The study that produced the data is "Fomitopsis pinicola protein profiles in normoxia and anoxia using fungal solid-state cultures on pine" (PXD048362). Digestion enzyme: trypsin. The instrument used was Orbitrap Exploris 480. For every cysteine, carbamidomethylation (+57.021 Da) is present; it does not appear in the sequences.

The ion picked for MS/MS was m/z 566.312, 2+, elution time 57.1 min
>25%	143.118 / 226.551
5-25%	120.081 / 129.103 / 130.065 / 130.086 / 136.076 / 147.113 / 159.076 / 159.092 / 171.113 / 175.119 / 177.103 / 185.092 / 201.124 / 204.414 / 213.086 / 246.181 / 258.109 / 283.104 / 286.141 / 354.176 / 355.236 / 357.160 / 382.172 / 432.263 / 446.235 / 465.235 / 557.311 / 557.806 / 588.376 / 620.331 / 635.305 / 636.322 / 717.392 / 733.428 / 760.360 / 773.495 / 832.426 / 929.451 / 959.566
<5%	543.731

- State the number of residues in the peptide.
  Its length is 10 residues.

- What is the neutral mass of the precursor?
  1130.609 Da, where the mass equals 2 times (m/z − 1.00728).

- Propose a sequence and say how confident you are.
  QGNVLSTWVK - almost certain

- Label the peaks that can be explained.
  129.103 y1-H2O, 130.086 y1-NH3, 147.113 y1, 159.092 imm. W, 246.181 y2, 283.104 b3-NH3, 382.172 b4-NH3, 432.263 y3, 557.311 precursor-H2O^2, 557.806 precursor-NH3^2, 733.428 y6

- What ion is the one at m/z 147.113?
  The peak at m/z 147.113 comes from y1, that is, the last residue (K), charge 1+.

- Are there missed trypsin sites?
  No.

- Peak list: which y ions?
  y1, y2, y3 and y6.